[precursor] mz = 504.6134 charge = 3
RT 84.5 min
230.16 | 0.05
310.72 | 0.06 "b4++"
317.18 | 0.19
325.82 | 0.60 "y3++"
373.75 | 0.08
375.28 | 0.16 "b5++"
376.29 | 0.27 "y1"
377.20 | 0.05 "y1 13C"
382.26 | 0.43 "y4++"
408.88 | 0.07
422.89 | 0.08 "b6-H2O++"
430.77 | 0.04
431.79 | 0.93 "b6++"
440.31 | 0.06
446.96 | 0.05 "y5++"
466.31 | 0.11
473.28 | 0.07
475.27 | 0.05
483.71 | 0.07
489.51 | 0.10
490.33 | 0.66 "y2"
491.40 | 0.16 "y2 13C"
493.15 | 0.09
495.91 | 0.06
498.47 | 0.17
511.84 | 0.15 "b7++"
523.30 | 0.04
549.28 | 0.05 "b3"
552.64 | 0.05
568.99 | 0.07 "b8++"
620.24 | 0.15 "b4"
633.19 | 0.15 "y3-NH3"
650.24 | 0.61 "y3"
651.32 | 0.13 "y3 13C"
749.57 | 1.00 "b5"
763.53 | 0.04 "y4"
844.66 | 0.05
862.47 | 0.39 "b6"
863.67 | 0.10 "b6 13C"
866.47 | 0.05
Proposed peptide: (+229.16)-ATFAEIC(+57.02)NK(+229.16) - 0.99
Modified residues: a TMT 6/10/11-plex tag on the N-terminus, carbamidomethylation on C7 and a TMT 6/10/11-plex tag on K9 | Elemental formula: C61[13C]8H112N14[15N]2O19S | Calculated mass: 1510.8219 Da | Precursor error: -2.4 ppm | Backbone bonds with an ion: 6 of 8 | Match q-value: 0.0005 | Protein: Xanthine dehydrogenase (PAPYR_7178, A0ABQ8UI25) | Residues: 1084-1092

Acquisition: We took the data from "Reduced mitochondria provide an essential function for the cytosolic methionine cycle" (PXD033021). The biological material was derived from Paratrimastix pyriformis. The sample: material: cells; tmt channels: differential centrifugation subcellular fractions (LOPIT). Proteolysis was carried out with trypsin. The measurements used Orbitrap Fusion as the mass spectrometer and CID for fragmentation. The fragment scans are low resolution (about ±0.5 m/z).